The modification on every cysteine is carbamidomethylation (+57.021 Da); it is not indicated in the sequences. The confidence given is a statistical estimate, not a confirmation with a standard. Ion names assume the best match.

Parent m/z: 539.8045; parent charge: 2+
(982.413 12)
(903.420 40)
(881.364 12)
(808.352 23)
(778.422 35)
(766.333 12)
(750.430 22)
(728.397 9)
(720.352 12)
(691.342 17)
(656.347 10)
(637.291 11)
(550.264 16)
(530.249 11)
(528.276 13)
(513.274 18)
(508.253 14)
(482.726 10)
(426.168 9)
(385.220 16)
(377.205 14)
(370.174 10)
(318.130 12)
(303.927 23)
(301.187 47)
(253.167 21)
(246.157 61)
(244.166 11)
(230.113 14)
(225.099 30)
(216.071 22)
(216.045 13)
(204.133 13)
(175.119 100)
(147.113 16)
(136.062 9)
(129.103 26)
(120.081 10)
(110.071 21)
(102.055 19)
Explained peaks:
- 147.11: y1 +K
- 204.13: y2 +G
- 301.19: y3 +P
- 385.22: b3 +RLD
- 513.27: b4 +Q
- 778.42: b7 +PPA
- 129.10: y1-18
- 253.17: b2-17
- 750.43: a7
Potential peptides:
1. RLDQPPAPGK: almost certain, 98%
Modified residues: none | Elemental formula: C47H79N15O14 | Error: +1.3 ppm | Intensity explained: 26% | Cleavages seen: 5 of 9 | Measured neutral mass: 1077.594 Da | Residues the ladder does not order: R1-D3, P5-A7

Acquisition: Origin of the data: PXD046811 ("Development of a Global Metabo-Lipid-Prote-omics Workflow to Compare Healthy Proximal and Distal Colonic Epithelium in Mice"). Sample origin: Mus musculus. Conditions of this sample: genotype: wild type; health: healthy. The digest was prepared with trypsin. Mass spectrometer: Q Exactive HF-X. Fragmentation method: HCD.